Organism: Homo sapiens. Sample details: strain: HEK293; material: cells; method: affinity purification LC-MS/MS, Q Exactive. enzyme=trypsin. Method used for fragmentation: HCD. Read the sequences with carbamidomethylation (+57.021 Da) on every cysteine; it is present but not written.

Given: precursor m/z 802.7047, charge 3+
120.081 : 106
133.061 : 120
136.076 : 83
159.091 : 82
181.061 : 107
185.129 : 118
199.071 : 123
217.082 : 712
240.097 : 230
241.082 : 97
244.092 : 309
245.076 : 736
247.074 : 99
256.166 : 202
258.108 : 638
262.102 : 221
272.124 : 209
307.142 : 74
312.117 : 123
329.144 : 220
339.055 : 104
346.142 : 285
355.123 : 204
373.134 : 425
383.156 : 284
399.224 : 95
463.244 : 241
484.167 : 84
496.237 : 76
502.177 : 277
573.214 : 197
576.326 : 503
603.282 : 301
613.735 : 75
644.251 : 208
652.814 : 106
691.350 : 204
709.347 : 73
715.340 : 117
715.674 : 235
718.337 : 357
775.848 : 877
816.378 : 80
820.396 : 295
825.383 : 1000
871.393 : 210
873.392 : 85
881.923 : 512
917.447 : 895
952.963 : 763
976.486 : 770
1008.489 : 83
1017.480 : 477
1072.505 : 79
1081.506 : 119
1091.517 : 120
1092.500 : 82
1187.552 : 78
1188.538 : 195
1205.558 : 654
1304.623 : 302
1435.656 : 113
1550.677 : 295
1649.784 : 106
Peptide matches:
#1 DQ[Deamidated]QEAALVDMVNDGVEDLRCK [high]
#2 DQQ[Deamidated]EAALVDMVNDGVEDLRCK [very low]
Localization is not certain.
Mods: deamidation on Q2; Calculated mass: 2405.0839 Da; Mass error: +3.5 ppm; Protein match: Glutathione S-transferase P (GSTP1, P09211); Observed mass: 2405.092 Da; Order taken from the database: D1-Q2, G14-V15, C20-K21
Assigned peaks (best match): 307.142 is y2 | 463.244 is y3 | 576.326 is y4 | 691.350 is y5 | 820.396 is y6 | 976.486 is y8 | 1091.517 is y9 | 1205.558 is y10 | 603.282 is y10 2+ | 1304.623 is y11 | 652.814 is y11 2+ | 1435.656 is y12 | 718.337 is y12 2+ | 1550.677 is y13 | 775.848 is y13 2+ | 825.383 is y14 2+ | 881.923 is y15 2+ | 917.447 is y16 2+ | 952.963 is y17 2+ | 1017.480 is y18 2+ | 1081.506 is y19 2+ | 245.076 is b2 | 373.134 is b3 | 502.177 is b4 | 573.214 is b5 | 644.251 is b6 | 1187.552 is y10-H2O | 1188.538 is y10-NH3 | 816.378 is y14-H2O 2+ | 1008.489 is y18-H2O 2+ | 1072.505 is y19-H2O 2+ | 355.123 is b3-H2O | 484.167 is b4-H2O | 217.082 is a2 | 185.129 is int AL | 247.074 is int DM | 256.166 is int AAL | 258.108 is int Q[Deamidated]Q | 272.124 is int EAA | 329.144 is int QEA | 346.142 is int VDM | 399.224 is int ALVD